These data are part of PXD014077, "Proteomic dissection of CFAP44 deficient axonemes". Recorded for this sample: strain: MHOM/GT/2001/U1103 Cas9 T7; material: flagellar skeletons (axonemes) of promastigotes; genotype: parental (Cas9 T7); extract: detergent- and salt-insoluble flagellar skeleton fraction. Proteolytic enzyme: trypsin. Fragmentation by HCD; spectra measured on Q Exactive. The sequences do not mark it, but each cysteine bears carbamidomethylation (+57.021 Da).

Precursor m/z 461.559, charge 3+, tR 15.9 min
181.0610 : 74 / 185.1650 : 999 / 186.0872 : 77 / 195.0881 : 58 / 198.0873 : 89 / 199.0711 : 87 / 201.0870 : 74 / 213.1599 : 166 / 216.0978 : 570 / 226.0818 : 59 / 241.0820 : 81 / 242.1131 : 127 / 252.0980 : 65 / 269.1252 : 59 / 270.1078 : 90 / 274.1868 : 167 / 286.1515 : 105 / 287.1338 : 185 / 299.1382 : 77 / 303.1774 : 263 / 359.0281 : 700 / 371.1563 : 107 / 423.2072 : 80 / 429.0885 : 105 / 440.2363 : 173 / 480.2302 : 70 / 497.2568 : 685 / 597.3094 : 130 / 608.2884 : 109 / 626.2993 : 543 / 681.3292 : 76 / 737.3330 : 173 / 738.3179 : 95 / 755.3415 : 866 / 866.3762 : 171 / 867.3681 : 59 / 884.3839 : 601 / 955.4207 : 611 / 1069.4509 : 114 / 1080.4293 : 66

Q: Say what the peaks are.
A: y2 +QR = 303.1774; y3 +H = 440.2363; y4 +G = 497.2568; y5 +E = 626.2993; y6 +E = 755.3415; y7 +E = 884.3839; y8 +A = 955.4207; b2 +LV = 213.1599; y2-17 = 286.1515; y3-17 = 423.2072; y4-17 = 480.2302; y5-18 = 608.2884; y6-18 = 737.3330; y6-17 = 738.3179; y7-18 = 866.3762; a2 = 185.1650; int(NA) = 186.0872; int(GH) = 195.0881; int(TN-18) = 198.0873; int(AE) = 201.0870; int(TN) = 216.0978; int(TNA-18) = 269.1252; int(TNA) = 287.1338

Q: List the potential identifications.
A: LVTNAEEEGHQR - 99%

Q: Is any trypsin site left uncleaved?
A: No, none.

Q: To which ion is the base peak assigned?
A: At m/z 185.1650 the ion is a2, which denotes the first 2 residues (LV), charge 1+, minus CO.